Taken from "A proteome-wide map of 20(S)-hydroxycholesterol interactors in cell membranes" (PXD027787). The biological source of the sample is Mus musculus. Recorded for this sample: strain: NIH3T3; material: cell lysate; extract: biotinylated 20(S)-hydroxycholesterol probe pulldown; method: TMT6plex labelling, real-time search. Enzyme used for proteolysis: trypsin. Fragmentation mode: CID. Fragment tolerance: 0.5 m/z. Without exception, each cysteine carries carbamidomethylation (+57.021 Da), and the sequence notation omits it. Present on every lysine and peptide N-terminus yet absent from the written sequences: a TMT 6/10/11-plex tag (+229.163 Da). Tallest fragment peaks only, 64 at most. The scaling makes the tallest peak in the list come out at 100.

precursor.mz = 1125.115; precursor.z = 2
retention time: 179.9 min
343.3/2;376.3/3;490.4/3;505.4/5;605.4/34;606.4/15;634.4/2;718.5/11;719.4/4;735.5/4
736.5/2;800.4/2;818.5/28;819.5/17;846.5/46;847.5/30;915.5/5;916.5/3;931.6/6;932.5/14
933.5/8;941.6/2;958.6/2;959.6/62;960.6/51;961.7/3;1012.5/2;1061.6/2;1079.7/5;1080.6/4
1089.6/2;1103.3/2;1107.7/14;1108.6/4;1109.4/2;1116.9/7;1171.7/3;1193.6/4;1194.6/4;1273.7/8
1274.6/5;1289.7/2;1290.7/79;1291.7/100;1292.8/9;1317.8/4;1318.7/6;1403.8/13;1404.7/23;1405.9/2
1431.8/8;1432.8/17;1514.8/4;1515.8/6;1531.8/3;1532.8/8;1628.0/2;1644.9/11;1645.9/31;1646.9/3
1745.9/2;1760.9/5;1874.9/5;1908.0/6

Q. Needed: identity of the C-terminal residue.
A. It is lysine (K).

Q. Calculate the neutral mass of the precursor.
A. 2248.215 Da, where the mass equals 2 times (m/z − 1.00728).

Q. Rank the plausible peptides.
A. IFDLQLPNFNPSEEK
Confidence in the match: almost certain

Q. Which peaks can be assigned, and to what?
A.
  343.3 b1
  376.3 y1
  490.4 b2
  505.4 y2
  605.4 b3
  606.4 b3 isotope
  634.4 y3
  718.5 b4
  719.4 b4 isotope
  800.4 y5-H2O
  818.5 y5
  819.5 y5 isotope
  846.5 b5
  847.5 b5 isotope
  915.5 y6-NH3
  916.5 y6-NH3 isotope
  931.6 a6
  932.5 y6
  933.5 y6 isotope
  941.6 b6-H2O
  959.6 b6
  1061.6 y7-H2O
  1079.7 y7
  1193.6 y8
  1273.7 y9-NH3
  1274.6 y9-NH3 isotope
  1289.7 a9
  1290.7 y9
  1317.8 b9
  1403.8 y10
  1431.8 b10
  1514.8 y11-NH3
  1531.8 y11
  1628.0 y12-NH3
  1644.9 y12

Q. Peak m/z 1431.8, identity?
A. The peak at m/z 1431.8 is the ion b10, which here means the first 10 residues (IFDLQLPNFN), charge 1+.

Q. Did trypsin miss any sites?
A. None.